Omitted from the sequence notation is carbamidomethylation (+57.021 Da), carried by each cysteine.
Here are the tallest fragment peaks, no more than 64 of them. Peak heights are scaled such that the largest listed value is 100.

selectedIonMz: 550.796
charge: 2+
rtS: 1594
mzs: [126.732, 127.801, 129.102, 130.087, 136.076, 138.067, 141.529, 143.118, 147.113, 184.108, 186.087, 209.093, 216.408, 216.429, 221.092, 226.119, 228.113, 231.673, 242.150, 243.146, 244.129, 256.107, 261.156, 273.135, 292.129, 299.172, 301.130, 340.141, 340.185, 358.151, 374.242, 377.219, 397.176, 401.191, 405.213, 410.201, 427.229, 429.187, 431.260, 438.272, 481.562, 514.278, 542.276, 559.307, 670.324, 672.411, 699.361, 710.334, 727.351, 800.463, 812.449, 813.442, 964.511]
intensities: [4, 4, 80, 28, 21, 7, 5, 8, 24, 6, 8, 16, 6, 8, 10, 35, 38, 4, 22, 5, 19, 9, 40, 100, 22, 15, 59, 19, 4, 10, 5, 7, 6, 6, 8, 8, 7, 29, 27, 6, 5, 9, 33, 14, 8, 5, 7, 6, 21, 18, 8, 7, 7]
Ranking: {"HYGALQGLNK": "very strong, 99%"}
Chemical formula: C49H77N15O14
Calculated monoisotopic mass: 1099.5774 Da
Intensity explained: 74%
Cleavages seen: 8 of 9
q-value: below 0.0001
Order taken from the database: H1-Y2
Fragment matches: y1-H2O (129.10), y1-NH3 (130.09), imm. Y (136.08), y1 (147.11), int QG (186.09), int YG (221.09), int LQ (242.15), y2-H2O (243.15), y2-NH3 (244.13), y2 (261.16), a2 (273.14), int YGA (292.13), int LQG (299.17), b2 (301.13), b3-H2O (340.14), b3 (358.15), y3 (374.24), a4 (401.19), int YGAL (405.21), b4 (429.19), y4 (431.26), a5 (514.28), b5 (542.28), b6 (670.32), y6 (672.41), a7 (699.36), b7-NH3 (710.33), b7 (727.35), y8 (800.46)

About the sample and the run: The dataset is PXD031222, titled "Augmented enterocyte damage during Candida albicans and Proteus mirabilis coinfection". Organisms in this study: Candida albicans and Proteus mirabilis HI4320. Experimental condition: strain: HI4320; medium: KBM cell culture medium; treatment: none (unconditioned medium); time: 5 h. enzyme=trypsin. Mass spectrometer used: Q Exactive HF.